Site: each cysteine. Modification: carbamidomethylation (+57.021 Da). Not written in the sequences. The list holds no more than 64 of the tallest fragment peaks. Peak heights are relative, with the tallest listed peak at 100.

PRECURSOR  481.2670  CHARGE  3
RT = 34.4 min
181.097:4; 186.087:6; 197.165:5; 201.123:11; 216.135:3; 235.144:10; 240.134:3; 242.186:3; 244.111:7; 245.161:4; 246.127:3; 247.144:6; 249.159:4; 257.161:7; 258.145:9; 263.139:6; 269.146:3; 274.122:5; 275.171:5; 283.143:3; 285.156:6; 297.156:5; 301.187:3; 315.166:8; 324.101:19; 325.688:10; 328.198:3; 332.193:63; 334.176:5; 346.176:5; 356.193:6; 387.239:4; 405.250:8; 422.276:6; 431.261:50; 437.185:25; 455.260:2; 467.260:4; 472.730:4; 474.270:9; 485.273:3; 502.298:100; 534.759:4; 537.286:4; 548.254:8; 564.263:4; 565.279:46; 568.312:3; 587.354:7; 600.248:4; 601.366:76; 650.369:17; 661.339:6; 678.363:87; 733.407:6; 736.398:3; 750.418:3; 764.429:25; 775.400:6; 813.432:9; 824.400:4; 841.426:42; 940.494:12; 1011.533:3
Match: KLYCIYVAVGQK (confident)
Calculated mass: 1440.7799 Da
Explained intensity: 84%
Bonds covered: 9 of 11
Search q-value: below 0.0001
Species: Chaetomium thermophilum
Order not fixed by the main ion series: K1-L2, Q11-K12
What each peak is:
mz,ion
186.087,int. GQ
216.135,y(4)^2
235.144,int. YV-28
242.186,b(2)
246.127,int. CI-28
257.161,y(2)-18
258.145,y(2)-17
263.139,int. YV
274.122,int. CI
275.171,y(2)
283.143,b(4)^2
285.156,int. VGQ
301.187,y(6)^2
315.166,y(3)-17
324.101,int. YC
332.193,y(3)
334.176,int. YVA
356.193,int. AVGQ
387.239,b(3)-18
405.250,b(3)
431.261,y(4)
437.185,int. LYC
485.273,y(5)-17
502.298,y(5)
537.286,a(4)
548.254,b(4)-17
565.279,b(4)
600.248,int. YCIY
601.366,y(6)
650.369,a(5)
661.339,b(5)-17
678.363,b(5)
764.429,y(7)
813.432,a(6)
824.400,b(6)-17
841.426,b(6)
940.494,b(7)
1011.533,b(8)

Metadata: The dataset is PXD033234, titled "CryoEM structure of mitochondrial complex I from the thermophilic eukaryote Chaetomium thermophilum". Sampled organism(s): Thermochaetoides thermophila. Mitochondrial complex I was purified from the thermophilic fungus Chaetomium thermophilum for a cryo-EM structure study. A single proteomic run checks the protein composition of the purified complex. Experimental condition: material: purified mitochondrial complex I. The sample was digested using trypsin. Setup: Orbitrap Fusion Lumos, HCD.